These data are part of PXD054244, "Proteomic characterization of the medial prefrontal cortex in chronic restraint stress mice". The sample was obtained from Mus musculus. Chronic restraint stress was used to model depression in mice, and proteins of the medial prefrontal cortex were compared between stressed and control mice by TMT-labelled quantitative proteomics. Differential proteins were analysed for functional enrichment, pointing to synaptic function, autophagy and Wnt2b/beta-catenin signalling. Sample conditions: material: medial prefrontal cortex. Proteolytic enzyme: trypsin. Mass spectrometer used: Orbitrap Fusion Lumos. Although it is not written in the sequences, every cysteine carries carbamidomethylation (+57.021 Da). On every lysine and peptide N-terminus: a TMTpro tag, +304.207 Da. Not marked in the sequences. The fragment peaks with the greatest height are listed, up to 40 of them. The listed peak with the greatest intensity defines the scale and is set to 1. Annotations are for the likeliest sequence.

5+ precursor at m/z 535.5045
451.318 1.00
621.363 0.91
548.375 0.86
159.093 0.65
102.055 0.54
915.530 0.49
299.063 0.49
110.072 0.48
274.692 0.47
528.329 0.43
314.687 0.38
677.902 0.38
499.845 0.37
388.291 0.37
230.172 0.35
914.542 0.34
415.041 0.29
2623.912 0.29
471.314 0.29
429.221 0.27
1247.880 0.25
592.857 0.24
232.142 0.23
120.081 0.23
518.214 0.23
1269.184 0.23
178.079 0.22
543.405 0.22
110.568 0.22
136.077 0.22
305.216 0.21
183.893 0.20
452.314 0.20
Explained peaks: y1 +K (451.318), y2 +P (548.375), y2^2+ (274.692), b3^2+ +KGF (471.314), b4^2+ +N (528.329), b5^2+ +E (592.857), b6^2+ +G (621.363), b7^2+ +L (677.902), immonium E (102.055), immonium F (120.081), immonium W (159.093), cleaved tag (305.216)
Candidates, best first:
* KGFNEGLWEIDNNPK (99%)
Mods: only the fixed ones
Formula: C103[13C]21H192N24[15N]6O34
Share of listed intensity explained: 49%
Bonds covered: 7 of 14
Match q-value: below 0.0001
Order taken from the database: K1-F3, W8-N13